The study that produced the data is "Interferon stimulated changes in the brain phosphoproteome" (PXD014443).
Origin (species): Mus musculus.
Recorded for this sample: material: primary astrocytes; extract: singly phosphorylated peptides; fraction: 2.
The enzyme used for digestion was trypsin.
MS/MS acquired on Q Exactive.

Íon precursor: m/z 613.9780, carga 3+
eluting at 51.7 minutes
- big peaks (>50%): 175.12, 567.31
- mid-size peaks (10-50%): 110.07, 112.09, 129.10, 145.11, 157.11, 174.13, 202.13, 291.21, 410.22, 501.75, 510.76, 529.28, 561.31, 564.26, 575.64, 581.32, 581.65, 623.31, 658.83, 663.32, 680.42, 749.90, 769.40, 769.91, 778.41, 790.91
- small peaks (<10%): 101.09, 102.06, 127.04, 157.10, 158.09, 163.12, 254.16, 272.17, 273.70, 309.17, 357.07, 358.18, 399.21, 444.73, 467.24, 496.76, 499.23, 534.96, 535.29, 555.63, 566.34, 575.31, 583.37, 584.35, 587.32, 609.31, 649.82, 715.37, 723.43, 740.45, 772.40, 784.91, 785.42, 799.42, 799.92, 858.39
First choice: (itraq4)-GSSMGVRNS(ph)PQALRR, near certain
Modified residues: an iTRAQ 4-plex tag on the N-terminus and phosphorylation on S9 | Theoretical neutral mass: 1838.9056 Da | Explained intensity: 37% | Bonds covered: 7 of 14 | Protein match: Serine/threonine-protein kinase TAO1 (Taok1, Q5F2E8) | Organism: Mus musculus | Measured neutral mass: 1838.912 Da | Residues the ladder does not order: S2-G5, P10-R14
Explained peaks:
112.09 → immonium R-NH3
145.11 → cleaved tag
157.11 → y1-H2O
158.09 → y1-NH3
174.13 → a1
175.12 → y1
202.13 → b1
358.18 → b3-H2O
410.22 → b7(2+)
467.24 → b8(2+)
501.75 → b9-H3PO4(2+)
564.26 → b5
566.34 → int. PQALR
581.32 → precursor-H3PO4(3+)
649.82 → b12-H3PO4(2+)
658.83 → y11-NH3(2+)
663.32 → b6
723.43 → y6-NH3
740.45 → y6